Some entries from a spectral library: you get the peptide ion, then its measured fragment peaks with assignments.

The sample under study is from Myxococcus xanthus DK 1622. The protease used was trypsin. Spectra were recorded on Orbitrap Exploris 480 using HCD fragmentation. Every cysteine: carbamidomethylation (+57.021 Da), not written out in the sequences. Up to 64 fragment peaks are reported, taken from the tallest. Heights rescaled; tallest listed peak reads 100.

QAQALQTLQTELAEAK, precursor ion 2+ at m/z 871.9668
* 254.1478 -> 1.5
* 271.1401 -> 2.6 int. AQA
* 284.1245 -> 1.9
* 288.1192 -> 4.3
* 310.1508 -> 3.0 b3-H2O
* 311.1348 -> 19.9 b3-NH3
* 313.1864 -> 3.4 int. QAL
* 328.1619 -> 10.5 b3
* 329.1748 -> 2.4
* 347.1907 -> 4.0 y3
* 381.1900 -> 2.8 b4-H2O
* 382.1720 -> 19.4 b4-NH3
* 384.2233 -> 2.4 int. AQAL
* 399.1993 -> 7.8 b4
* 418.2284 -> 5.1 y4
* 458.3079 -> 2.0
* 459.3096 -> 3.8
* 484.2903 -> 1.6 a5
* 494.2724 -> 1.8 b5-H2O
* 495.2573 -> 6.2 b5-NH3
* 512.2869 -> 4.8 b5
* 531.3145 -> 4.3 y5
* 552.3023 -> 2.1 y10 2+
* 623.3192 -> 1.6 b6-NH3
* 640.3420 -> 2.2 b6
* 653.3544 -> 3.5
* 656.3455 -> 4.2
* 660.3535 -> 2.8 y6
* 684.4070 -> 15.6
* 685.4073 -> 47.5
* 686.4099 -> 100.0
* 706.3553 -> 2.0
* 707.3489 -> 1.6
* 724.3698 -> 2.8 b7-NH3
* 758.3826 -> 1.9
* 761.4019 -> 7.9 y7
* 764.3911 -> 2.3
* 766.4328 -> 1.6
* 772.4273 -> 1.9 y14 2+
* 819.4334 -> 1.9
* 836.4559 -> 1.6 b8-H2O
* 854.4553 -> 6.2
* 862.9635 -> 20.7 precursor-H2O 2+
* 889.4620 -> 10.2 y8
* 893.4474 -> 1.6
* 929.4899 -> 1.6
* 1002.5501 -> 9.8 y9
* 1009.5035 -> 2.2
* 1085.5745 -> 1.6 y10-H2O
* 1086.5654 -> 1.6 y10-NH3
* 1103.5929 -> 18.6 y10
* 1156.5685 -> 1.8
* 1196.5925 -> 1.5
* 1213.6407 -> 2.8 y11-H2O
* 1214.6342 -> 7.7 y11-NH3
* 1231.6541 -> 20.2 y11
* 1311.6832 -> 4.8
* 1342.6550 -> 2.5
* 1344.7407 -> 10.5 y12
* 1381.7172 -> 1.5
* 1415.7842 -> 8.6 y13
* 1527.7919 -> 3.1
* 1528.7765 -> 2.0
* 1543.8359 -> 2.6 y14
Certainty: very high

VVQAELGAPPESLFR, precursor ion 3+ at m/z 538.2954
* 258.1613 -> 5.3
* 265.1192 -> 9.0
* 284.1626 -> 6.7
* 286.1583 -> 3.4
* 288.2037 -> 7.0
* 293.1141 -> 4.7
* 296.1325 -> 4.1
* 314.1345 -> 3.5 int. PES
* 327.2046 -> 5.7 b3
* 329.1473 -> 5.9 int. QAE
* 371.2073 -> 5.6
* 374.7030 -> 17.2 y6 2+
* 385.2606 -> 3.6
* 389.2364 -> 3.8
* 409.2193 -> 11.1
* 416.2633 -> 4.1
* 417.2508 -> 5.3
* 422.1709 -> 3.5
* 423.2306 -> 100.0 y7 2+
* 428.7588 -> 3.8
* 438.2188 -> 10.4
* 442.2304 -> 5.3 int. QAEL
* 446.7343 -> 5.4
* 460.2407 -> 13.9
* 470.2714 -> 5.3
* 482.2271 -> 3.8
* 494.7430 -> 23.2
* 516.3149 -> 5.5
* 522.3040 -> 18.8 y4
* 524.2837 -> 6.9
* 527.2800 -> 6.6 b5
* 529.3526 -> 6.7
* 541.3018 -> 4.3
* 545.3193 -> 4.0
* 553.2757 -> 3.6
* 607.3101 -> 26.2
* 633.3728 -> 8.5
* 634.3668 -> 3.9
* 641.3712 -> 3.9
* 647.3600 -> 5.5
* 651.3469 -> 11.7 y5
* 660.3899 -> 13.6
* 669.3664 -> 8.2
* 673.3852 -> 3.6
* 680.4096 -> 4.2
* 692.8347 -> 5.1
* 697.3890 -> 9.0 b7
* 706.3786 -> 17.0
* 746.4612 -> 8.6
* 748.3995 -> 72.0 y6
* 750.4180 -> 5.0 b8-H2O
* 753.3156 -> 7.2
* 762.3842 -> 13.9
* 768.4235 -> 6.6 b8
* 773.4709 -> 6.0
* 784.4428 -> 4.2
* 845.4532 -> 35.2 y7
* 874.5196 -> 5.7
* 891.4228 -> 15.0
* 892.4554 -> 25.9
* 961.5483 -> 3.7
* 963.5021 -> 10.1
* 973.5076 -> 6.2 y9
* 974.5227 -> 3.7
Certainty: very high

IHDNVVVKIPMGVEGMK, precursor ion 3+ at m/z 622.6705
* 251.1506 -> 20.5 b2
* 296.0378 -> 3.4
* 329.1444 -> 5.0 int. DNV
* 335.1748 -> 6.4 y3
* 366.1780 -> 3.2 b3
* 422.2148 -> 5.4
* 424.7046 -> 33.1 y8 2+
* 428.2146 -> 4.5 int. DNVV
* 444.2599 -> 5.1 b8-H2O 2+
* 453.2641 -> 12.5 b8 2+
* 464.2152 -> 4.1 y4
* 466.2002 -> 3.1
* 478.7483 -> 10.0
* 480.2215 -> 4.0 b4
* 481.2453 -> 4.3 y9 2+
* 487.7491 -> 4.5
* 495.8075 -> 4.4
* 500.8020 -> 6.9 b9-H2O 2+
* 509.8067 -> 15.8 b9 2+
* 514.2418 -> 3.2
* 527.2853 -> 2.7
* 528.2820 -> 5.0
* 545.2955 -> 2.3 y10 2+
* 551.2972 -> 3.0 a5
* 565.2728 -> 5.9
* 579.2891 -> 17.7 b5
* 584.9769 -> 12.9 y16 3+
* 620.3077 -> 10.9 y6
* 626.2827 -> 2.7
* 650.3680 -> 2.7
* 664.3425 -> 7.1
* 671.3705 -> 2.4
* 672.3799 -> 2.6
* 678.3583 -> 24.3 b6
* 689.3381 -> 2.4
* 702.2990 -> 4.1
* 749.4307 -> 3.5 a7
* 750.4445 -> 3.7
* 751.3350 -> 6.5
* 760.3987 -> 3.0 b7-NH3
* 766.3386 -> 2.6
* 768.4656 -> 5.2
* 774.4131 -> 4.8
* 777.4257 -> 32.9 b7
* 794.4448 -> 2.6
* 802.4180 -> 2.9
* 808.4318 -> 11.8 y15 2+
* 835.4438 -> 3.2
* 843.4228 -> 10.2
* 848.4014 -> 100.0 y8
* 875.4659 -> 3.9
* 876.9604 -> 3.1 y16 2+
* 877.4617 -> 3.8 y16 2+ iso1
* 887.5052 -> 2.3 b8-H2O
* 905.5231 -> 8.8 b8
* 946.5054 -> 3.1
* 956.4823 -> 3.8
* 961.4867 -> 13.3 y9
* 974.4980 -> 3.0
* 1000.5994 -> 3.4 b9-H2O
* 1018.6098 -> 4.0 b9
* 1089.5822 -> 6.7 y10
* 1130.5948 -> 2.8
* 1188.6492 -> 3.3 y11
Certainty: very high